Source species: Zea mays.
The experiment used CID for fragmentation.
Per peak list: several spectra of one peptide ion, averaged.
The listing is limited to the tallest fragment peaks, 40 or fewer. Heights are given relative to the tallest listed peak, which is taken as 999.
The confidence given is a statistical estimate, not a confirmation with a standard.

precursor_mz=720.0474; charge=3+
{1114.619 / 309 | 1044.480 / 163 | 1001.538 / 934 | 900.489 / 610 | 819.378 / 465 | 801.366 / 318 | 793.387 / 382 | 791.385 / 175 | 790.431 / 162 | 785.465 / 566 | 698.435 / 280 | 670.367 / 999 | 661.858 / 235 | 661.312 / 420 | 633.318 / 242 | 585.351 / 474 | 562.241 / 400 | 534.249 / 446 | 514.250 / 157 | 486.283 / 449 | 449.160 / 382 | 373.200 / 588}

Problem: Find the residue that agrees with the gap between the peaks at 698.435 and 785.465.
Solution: The observed gap, 87.030, agrees with the residue mass of serine (S), 87.032.

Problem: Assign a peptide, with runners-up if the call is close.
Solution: FDEGIVGTPQLTDSIVLPEK (very high, 99%)

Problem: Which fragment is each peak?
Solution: 373.20 -> y3 | 449.16 -> b4 | 486.28 -> y4 | 534.25 -> a5 | 562.24 -> b5 | 585.35 -> y5 | 633.32 -> a6 | 661.31 -> b6 | 661.86 -> y12-NH3++ | 670.37 -> y12++ | 698.44 -> y6 | 785.47 -> y7 | 790.43 -> y15-NH3++ | 791.39 -> a8 | 801.37 -> b8-H2O | 819.38 -> b8 | 900.49 -> y8 | 1001.54 -> y9 | 1044.48 -> b10 | 1114.62 -> y10

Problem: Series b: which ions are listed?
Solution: b4, b5, b6, b8 and b10.

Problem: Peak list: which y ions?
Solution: y3, y4, y5, y6, y7, y8, y9, y10 and y12.

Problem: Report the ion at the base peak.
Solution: m/z 670.367 is identified as y12++, representing the last 12 residues (PQLTDSIVLPEK), charge 2+.